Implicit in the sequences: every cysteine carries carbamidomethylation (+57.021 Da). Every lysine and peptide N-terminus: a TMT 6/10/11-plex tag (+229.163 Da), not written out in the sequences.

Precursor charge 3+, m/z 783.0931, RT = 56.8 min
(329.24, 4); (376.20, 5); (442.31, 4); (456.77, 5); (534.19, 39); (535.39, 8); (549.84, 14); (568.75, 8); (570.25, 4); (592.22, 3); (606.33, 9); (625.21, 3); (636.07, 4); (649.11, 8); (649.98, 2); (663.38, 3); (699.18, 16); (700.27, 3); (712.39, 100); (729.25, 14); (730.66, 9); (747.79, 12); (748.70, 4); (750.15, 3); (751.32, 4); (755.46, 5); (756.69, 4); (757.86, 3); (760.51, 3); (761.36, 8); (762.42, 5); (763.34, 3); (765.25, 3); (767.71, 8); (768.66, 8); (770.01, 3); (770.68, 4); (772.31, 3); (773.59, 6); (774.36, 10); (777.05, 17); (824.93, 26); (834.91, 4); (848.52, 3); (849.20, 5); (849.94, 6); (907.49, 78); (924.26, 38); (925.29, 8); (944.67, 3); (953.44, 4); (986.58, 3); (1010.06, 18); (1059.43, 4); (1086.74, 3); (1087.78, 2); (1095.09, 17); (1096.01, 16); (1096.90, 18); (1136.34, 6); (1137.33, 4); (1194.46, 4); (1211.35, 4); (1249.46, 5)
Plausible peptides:
1. VIQEGRGELPDFQDGTK (0.99)
Molecular formula: C97[13C]8H169N25[15N]2O33
Calculated mass: 2346.2585 Da
Error: -0.4 ppm
Backbone bonds with an ion: 10 of 16
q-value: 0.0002
Source protein: AH receptor-interacting protein (Aip, O08915)
Order not fixed by the main ion series: G5-E8, P10-D11, F12-Q13, G15-T16
Fragment annotation: 376.20 [y1], 442.31 [b2], 534.19 [y3], 549.84 [b8++], 568.75 [y8++], 570.25 [b3], 606.33 [b9++], 625.21 [y9++], 649.11 [y4], 649.98 [y4 M+1], 699.18 [b4], 700.27 [b4 M+1], 712.39 [b11++], 824.93 [y13++], 849.94 [b13++], 907.49 [b14++], 924.26 [y6], 925.29 [y6 M+1], 953.44 [y15++], 1010.06 [y16++], 1136.34 [y8], 1137.33 [y8 M+1], 1211.35 [b9], 1249.46 [y9]

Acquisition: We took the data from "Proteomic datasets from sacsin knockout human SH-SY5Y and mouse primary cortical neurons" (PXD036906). The biological material was derived from Mus musculus. The peptides result from digestion with trypsin. Fragment ions were generated by CID. Fragment m/z values are accurate only to about 0.5.